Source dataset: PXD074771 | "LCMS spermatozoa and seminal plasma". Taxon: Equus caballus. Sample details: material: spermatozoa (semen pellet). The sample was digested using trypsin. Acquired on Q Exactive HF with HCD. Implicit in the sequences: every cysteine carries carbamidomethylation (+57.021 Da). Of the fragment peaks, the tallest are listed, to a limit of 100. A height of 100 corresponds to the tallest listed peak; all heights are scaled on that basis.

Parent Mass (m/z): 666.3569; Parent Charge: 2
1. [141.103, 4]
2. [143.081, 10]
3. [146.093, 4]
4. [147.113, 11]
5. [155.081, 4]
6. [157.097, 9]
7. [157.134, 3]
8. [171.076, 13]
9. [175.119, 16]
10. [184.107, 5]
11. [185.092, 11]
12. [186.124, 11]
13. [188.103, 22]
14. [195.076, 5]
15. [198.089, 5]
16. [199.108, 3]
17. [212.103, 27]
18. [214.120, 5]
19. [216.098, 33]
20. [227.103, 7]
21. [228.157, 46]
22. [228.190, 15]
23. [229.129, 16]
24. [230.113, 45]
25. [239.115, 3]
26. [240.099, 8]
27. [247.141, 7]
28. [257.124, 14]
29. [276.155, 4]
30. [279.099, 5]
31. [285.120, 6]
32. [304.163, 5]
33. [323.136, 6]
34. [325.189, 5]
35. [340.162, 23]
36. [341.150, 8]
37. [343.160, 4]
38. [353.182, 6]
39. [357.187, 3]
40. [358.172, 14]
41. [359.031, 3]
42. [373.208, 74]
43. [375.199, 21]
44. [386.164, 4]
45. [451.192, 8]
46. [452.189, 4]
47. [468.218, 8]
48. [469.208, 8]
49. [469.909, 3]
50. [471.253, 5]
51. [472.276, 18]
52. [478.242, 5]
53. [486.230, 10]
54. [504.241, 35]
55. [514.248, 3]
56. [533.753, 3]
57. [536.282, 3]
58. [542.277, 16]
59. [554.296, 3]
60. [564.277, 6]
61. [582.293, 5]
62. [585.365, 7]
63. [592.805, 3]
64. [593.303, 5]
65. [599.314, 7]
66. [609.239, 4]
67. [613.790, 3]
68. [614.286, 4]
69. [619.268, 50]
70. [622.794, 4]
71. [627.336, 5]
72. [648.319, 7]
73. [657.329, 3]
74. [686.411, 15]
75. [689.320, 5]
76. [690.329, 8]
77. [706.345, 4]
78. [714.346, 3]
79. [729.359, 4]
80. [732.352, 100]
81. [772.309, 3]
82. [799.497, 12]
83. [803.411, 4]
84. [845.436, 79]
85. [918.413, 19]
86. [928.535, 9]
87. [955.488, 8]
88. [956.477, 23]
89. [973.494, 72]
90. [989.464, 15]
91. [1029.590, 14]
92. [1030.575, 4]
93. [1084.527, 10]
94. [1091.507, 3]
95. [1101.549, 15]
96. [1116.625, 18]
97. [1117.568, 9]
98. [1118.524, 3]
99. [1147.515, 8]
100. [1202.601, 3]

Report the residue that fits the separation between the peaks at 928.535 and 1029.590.
A gap of 101.055 fits threonine (T), residue mass 101.048.

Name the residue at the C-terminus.
Lysine, i.e. K.

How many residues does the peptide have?
The peptide has 12 residues.

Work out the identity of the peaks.
147.113 (y(1)), 276.155 (y(2)), 373.208 (y(3)), 472.276 (y(4)), 585.365 (y(5)), 686.411 (y(6)), 799.497 (y(7)), 928.535 (y(8)), 1029.590 (y(9)), 1116.625 (y(10)), 216.098 (b(2)), 198.089 (b(2)-H2O), 285.120 (b(3)-H2O), 386.164 (b(4)-H2O), 188.103 (a(2))

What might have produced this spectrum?
NTSTELTIVPEK
Confidence: near certain, 99%
Apparently also in the isolation window: GATQQILDEAER (2+, m/z 665.83): 175.119 (y(1)), 230.113 (b(3)), 304.163 (y(2)), 358.172 (b(4)), 375.199 (y(3)), 486.230 (b(5)), 504.241 (y(4)), 599.314 (b(6)), 619.268 (y(5)), 732.352 (y(6)), 845.436 (y(7)), 973.494 (y(8)), 1101.549 (y(9)), 1202.601 (y(10))